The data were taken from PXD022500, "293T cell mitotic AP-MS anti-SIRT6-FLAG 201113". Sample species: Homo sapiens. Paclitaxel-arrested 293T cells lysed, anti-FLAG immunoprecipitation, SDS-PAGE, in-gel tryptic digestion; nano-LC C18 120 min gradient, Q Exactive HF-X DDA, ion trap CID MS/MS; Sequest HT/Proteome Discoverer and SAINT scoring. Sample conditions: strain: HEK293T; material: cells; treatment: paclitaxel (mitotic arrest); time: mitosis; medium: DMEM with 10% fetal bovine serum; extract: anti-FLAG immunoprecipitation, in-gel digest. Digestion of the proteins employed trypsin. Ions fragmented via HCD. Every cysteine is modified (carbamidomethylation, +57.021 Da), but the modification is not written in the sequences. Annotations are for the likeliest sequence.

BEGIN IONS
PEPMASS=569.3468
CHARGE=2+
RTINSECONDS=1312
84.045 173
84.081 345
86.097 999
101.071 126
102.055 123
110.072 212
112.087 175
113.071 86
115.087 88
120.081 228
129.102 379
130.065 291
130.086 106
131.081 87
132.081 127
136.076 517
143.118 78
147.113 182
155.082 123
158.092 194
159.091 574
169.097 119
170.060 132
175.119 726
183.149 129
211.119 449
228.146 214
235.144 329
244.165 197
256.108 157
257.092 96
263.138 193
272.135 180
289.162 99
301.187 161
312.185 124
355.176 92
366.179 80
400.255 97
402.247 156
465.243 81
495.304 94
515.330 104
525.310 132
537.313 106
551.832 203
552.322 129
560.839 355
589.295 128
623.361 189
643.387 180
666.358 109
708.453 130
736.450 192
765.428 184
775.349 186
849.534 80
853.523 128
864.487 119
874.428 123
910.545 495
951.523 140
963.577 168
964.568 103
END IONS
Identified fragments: {"86.097": "imm L/I", "175.119": "y1", "910.545": "y8", "211.119": "b2-NH3", "560.839": "precursor-NH3++", "228.146": "b2", "158.092": "y1-NH3", "736.450": "b7", "623.361": "b6", "272.135": "y2-NH3", "643.387": "y5", "112.087": "imm R-NH3", "84.045": "imm Q-NH3", "963.577": "b9", "402.247": "y3", "525.310": "y9-NH3++", "708.453": "a7", "853.523": "y7", "101.071": "imm Q", "312.185": "b6++", "155.082": "internal-GP", "515.330": "y4", "289.162": "y2", "495.304": "b5", "849.534": "b8"}
Peptide matches:
  ARGPIQILNR (0.99)
Molecular formula: C49H88N18O13 | Calculated monoisotopic mass: 1136.6778 Da | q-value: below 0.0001 | Taxon: Homo sapiens | Precursor neutral mass: 1136.679 Da